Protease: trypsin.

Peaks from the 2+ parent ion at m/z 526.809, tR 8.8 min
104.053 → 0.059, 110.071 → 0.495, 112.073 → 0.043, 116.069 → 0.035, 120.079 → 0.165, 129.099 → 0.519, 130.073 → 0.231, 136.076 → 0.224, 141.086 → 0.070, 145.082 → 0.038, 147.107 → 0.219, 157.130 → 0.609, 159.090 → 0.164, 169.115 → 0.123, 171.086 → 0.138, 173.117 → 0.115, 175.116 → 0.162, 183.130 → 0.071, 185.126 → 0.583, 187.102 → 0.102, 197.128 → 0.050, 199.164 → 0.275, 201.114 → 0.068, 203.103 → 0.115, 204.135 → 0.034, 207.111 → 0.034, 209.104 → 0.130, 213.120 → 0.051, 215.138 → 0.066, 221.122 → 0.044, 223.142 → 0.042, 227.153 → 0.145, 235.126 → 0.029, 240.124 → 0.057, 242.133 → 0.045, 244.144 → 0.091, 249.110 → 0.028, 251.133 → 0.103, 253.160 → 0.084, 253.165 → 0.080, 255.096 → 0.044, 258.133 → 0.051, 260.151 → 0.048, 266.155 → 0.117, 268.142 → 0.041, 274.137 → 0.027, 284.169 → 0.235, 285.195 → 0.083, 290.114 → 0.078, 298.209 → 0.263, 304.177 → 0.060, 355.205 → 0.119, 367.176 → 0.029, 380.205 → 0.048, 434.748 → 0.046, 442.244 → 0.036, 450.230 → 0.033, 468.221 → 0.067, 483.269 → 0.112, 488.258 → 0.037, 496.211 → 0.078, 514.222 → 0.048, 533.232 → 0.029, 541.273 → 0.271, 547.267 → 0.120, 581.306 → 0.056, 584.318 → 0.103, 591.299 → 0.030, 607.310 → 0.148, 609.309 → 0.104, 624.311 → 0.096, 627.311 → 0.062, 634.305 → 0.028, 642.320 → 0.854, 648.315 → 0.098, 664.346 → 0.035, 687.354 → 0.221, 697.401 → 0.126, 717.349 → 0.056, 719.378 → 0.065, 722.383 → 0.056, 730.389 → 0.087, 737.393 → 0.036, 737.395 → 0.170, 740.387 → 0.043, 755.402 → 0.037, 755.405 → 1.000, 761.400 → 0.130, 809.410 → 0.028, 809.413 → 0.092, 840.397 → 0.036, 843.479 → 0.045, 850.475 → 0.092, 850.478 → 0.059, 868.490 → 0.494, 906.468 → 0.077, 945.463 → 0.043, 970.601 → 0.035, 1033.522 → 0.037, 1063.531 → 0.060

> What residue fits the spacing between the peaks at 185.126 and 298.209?
Between the peaks lies a gap of 113.083, matching leucine or isoleucine (L/I), for which the residue mass is 113.084.

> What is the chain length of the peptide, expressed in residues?
10 residues long.

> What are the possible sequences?
ALILTGEAHK
Estimated probability: 0.99

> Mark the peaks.
110.071 imm H | 185.126 b2+ | 284.169 y2+ | 298.209 b3+ | 355.205 y3+ | 434.748 y8++ | 541.273 y5+ | 624.311 y6-H2O+ | 642.320 y6+ | 737.395 y7-H2O+ | 755.405 y7+ | 850.478 y8-H2O+ | 868.490 y8+

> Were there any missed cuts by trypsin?
No missed sites.